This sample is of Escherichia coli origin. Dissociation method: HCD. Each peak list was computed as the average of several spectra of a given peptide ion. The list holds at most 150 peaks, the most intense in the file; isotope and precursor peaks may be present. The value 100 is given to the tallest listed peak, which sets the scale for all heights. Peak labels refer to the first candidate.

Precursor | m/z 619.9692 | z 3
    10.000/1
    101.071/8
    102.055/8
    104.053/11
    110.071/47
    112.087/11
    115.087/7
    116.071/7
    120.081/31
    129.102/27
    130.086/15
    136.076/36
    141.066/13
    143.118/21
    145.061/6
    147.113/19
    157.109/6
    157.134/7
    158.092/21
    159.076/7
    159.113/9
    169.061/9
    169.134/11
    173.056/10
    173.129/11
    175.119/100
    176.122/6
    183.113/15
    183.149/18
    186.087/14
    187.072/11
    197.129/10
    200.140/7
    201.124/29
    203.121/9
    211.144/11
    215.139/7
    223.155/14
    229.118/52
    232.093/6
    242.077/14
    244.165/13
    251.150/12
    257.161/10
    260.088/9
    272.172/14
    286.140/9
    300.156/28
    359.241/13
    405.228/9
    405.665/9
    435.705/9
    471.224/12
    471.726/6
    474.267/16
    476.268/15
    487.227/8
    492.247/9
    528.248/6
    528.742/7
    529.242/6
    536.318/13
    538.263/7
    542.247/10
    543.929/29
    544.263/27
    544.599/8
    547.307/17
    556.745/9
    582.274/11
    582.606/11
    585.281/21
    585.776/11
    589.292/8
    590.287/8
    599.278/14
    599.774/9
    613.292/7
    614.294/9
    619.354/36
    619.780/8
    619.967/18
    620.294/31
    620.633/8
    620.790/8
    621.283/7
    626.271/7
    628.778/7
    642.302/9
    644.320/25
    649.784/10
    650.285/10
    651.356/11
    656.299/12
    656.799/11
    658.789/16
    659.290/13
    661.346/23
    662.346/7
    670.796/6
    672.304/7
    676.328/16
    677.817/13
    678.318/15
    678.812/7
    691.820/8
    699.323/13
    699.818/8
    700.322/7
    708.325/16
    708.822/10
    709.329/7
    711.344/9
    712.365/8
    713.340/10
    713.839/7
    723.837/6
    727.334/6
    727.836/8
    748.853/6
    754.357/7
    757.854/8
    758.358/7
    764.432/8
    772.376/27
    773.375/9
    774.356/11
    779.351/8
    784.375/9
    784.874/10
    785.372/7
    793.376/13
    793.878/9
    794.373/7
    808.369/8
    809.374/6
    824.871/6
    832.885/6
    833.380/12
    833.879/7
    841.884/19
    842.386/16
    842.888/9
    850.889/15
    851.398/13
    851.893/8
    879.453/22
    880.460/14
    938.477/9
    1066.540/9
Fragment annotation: y1 +R at 175.12, y3 +MV at 405.23, y3^2 at 203.12, y4 +A at 476.27, y5 +A at 547.31, y6 +N at 661.35, y11^2 at 556.75, y16^3 at 543.93, y17^3 +D at 582.27, b2 +LD at 229.12, b3 +A at 300.16, y1-H2O at 157.11, y1-NH3 at 158.09, y2-NH3 at 257.16, y6-NH3 at 644.32, y7-H2O^2 at 405.67, y13-NH3^2 at 672.30, a2 at 201.12, precursor-NH3^3 at 614.29, precursor^3 at 619.97, internal DAV at 286.14, Imm-M at 104.05, Imm-R-NH3 at 112.09, Imm-F at 120.08, y1 isotope at 176.12, y16^3 isotope at 544.26, y16^3 2nd isotope at 544.60, y17^3 isotope at 582.61, precursor^3 isotope at 620.29, precursor^3 2nd isotope at 620.63, y6 isotope at 662.35
Rank 1: LDAVVFTGGIGENAAMVR + a potassium ion in place of a proton (+37.956 Da) (site open)
Probability: 0.90
Source protein: Acetate kinase (ackA, P0A6A3)
Location: 325-342